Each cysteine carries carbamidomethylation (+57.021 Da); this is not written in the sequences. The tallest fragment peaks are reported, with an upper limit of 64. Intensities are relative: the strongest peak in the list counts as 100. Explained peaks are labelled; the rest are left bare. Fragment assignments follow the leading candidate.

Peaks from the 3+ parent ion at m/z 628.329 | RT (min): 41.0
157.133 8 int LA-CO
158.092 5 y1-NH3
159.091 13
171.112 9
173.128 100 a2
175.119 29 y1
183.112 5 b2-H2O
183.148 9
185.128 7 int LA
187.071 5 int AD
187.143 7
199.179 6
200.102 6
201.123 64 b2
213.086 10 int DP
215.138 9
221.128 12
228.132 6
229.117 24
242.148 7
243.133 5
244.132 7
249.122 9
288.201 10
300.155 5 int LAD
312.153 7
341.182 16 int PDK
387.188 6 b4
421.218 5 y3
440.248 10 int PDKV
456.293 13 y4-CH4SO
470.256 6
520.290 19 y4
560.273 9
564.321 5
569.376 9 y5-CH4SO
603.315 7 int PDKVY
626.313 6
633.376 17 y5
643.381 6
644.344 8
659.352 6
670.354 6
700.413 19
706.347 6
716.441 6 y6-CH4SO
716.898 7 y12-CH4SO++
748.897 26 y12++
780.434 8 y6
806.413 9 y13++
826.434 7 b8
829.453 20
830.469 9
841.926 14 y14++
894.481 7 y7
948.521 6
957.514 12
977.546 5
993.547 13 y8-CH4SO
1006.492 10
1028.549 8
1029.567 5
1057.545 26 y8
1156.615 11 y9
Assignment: SLADPDKVYNFIVM(+15.99)VR (very strong, 99%)
Formula: C85H135N21O25S | Monoisotopic mass: 1881.9659 Da | Matched intensity: 61% | From protein: Glutathione S-transferase (GSTU4, F8UV60) | Location: 198-213 | Order not fixed by the main ion series: S1-L2, P5-K7, M14-V15

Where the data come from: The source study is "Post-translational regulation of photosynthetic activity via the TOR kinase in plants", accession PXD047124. organism=Nicotiana benthamiana. Experimental condition: material: leaf; treatment: biotin labelling; time: 2 h; extract: streptavidin enrichment of biotinylated proteins. Digestion of the proteins employed trypsin. MS/MS on Q Exactive, fragmentation by HCD.